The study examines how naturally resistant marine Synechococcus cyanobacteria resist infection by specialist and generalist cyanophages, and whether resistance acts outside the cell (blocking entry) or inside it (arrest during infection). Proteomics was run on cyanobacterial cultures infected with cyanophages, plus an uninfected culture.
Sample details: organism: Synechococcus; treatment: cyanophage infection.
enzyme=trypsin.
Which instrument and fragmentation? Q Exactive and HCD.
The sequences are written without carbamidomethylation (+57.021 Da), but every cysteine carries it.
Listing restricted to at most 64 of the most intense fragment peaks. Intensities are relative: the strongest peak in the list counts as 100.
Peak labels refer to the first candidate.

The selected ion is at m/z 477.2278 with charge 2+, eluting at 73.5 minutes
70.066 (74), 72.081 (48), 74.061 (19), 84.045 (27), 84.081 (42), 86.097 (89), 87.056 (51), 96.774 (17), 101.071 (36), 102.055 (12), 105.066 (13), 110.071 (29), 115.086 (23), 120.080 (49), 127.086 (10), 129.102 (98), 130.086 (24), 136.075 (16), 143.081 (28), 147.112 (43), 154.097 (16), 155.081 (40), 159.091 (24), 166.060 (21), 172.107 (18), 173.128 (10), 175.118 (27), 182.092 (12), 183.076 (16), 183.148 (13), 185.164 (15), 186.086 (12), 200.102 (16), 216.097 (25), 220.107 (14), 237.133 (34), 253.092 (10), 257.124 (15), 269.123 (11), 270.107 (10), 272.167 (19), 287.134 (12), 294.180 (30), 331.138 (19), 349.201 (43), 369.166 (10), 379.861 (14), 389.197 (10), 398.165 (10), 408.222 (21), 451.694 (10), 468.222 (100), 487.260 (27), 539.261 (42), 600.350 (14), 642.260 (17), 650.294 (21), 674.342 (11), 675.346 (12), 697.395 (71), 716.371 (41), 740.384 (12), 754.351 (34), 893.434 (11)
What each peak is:
147.112  y1 +K
294.180  y2 +F
408.222  y3 +N
539.261  y4 +M
754.351  y6 +SQ
200.102  b2 +QA
287.134  b3 +S
129.102  y1-H2O
130.086  y1-NH3
650.294  y5-NH3
369.166  y6-NH3 2+
182.092  b2-H2O
183.076  b2-NH3
269.123  b3-H2O
270.107  b3-NH3
398.165  b4-NH3
642.260  b6-H2O
101.071  a1
172.107  a2
468.222  parent-H2O 2+
84.045  imm. Q-NH3
84.081  imm. K-NH3
87.056  imm. N
120.080  imm. F
Proposed peptide: QASQMNFK (0.99)
Mods: none | Molecular formula: C40H64N12O13S | Share of listed intensity explained: 44% | Bond coverage: 6 of 7